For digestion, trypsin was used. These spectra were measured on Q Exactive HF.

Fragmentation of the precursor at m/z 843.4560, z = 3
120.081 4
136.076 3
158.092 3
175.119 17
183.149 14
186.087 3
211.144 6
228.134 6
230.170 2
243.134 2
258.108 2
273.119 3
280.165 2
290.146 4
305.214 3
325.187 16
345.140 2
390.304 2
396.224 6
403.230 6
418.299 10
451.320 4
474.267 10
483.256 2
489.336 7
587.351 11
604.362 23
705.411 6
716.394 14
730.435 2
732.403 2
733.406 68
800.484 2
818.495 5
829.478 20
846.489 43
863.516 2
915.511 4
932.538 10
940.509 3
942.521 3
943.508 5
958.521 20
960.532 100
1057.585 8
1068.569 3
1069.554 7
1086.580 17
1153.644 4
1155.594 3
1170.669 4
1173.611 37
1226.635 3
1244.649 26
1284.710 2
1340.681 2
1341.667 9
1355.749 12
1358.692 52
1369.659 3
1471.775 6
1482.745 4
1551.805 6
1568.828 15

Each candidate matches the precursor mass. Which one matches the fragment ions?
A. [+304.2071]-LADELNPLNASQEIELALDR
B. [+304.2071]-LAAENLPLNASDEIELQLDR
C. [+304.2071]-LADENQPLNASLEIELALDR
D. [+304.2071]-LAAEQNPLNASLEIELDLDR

[+304.2071]-LADELNPLNASQEIELALDR, choice A. Totals of matched b and y ions: 24 for A, 5 for B, 12 for C and 5 for D.

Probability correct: 0.99
Marked peaks: 158.092 = y1-17 | 175.119 = y1 | 183.149 = PL-28 internal | 186.087 = NA internal | 211.144 = PL internal | 228.134 = LN internal | 243.134 = EL internal | 258.108 = QE internal | 273.119 = y2-17 | 290.146 = y2 | 305.214 = tag ion | 325.187 = LNP internal | 345.140 = SQE internal | 390.304 = a1 | 396.224 = PLNA internal | 403.230 = y3 | 418.299 = b1 | 474.267 = y4 | 483.256 = PLNAS internal | 489.336 = b2 | 587.351 = y5 | 604.362 = b3 | 705.411 = a4 | 716.394 = y6 | 733.406 = b4 | 818.495 = a5 | 829.478 = y7 | 846.489 = b5 | 932.538 = a6 | 940.509 = y8-18 | 942.521 = b6-18 | 943.508 = b6-17 | 958.521 = y8 | 960.532 = b6 | 1057.585 = b7 | 1068.569 = y9-18 | 1069.554 = y9-17 | 1086.580 = y9 | 1153.644 = b8-17 | 1155.594 = y10-18 | 1170.669 = b8 | 1173.611 = y10 | 1226.635 = y11-18 | 1244.649 = y11 | 1284.710 = b9 | 1340.681 = y12-18 | 1341.667 = y12-17 | 1355.749 = b10 | 1358.692 = y12 | 1471.775 = y13 | 1551.805 = y14-17 | 1568.828 = y14